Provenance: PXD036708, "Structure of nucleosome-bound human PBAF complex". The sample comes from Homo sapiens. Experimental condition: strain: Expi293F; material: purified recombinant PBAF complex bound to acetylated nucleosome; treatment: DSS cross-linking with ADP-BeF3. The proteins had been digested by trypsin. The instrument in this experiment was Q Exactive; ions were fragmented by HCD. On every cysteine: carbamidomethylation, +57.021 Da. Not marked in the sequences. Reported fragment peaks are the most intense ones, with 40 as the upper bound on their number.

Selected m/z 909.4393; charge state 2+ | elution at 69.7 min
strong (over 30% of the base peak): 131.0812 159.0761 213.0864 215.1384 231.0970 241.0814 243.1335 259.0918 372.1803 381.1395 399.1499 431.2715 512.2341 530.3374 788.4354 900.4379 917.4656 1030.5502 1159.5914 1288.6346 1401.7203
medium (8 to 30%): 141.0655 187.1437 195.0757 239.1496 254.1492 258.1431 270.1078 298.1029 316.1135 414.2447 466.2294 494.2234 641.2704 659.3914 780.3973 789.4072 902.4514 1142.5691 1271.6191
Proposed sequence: EEGTLEEIEEEVRQK (confidence 0.99)
Calculated monoisotopic mass: 1816.8691 Da
Share of listed intensity explained: 77%
Cleavages seen: 9 of 14
Source protein: SWI/SNF-related matrix-associated actin-dependent regulator of chromatin subfamily A member 4 (SMARCA4, P51532)
Termini: one end was not made by the enzyme
Peak identities:
internal GT-28	131.0812
internal GT-18	141.0655
internal GT	159.0761
internal TL-28	187.1437
internal TL	215.1384
a2	231.0970
b2-18	241.0814
internal LE	243.1335
y2-17	258.1431
b2	259.0918
b3-18	298.1029
b3	316.1135
b4-18	399.1499
y3-17	414.2447
y3	431.2715
b5-18	512.2341
y4	530.3374
b6-18	641.2704
y13^2	780.3973
p-18^2	900.4379
y7	917.4656
y8	1030.5502
y9-17	1142.5691
y9	1159.5914
y10-17	1271.6191
y10	1288.6346
y11	1401.7203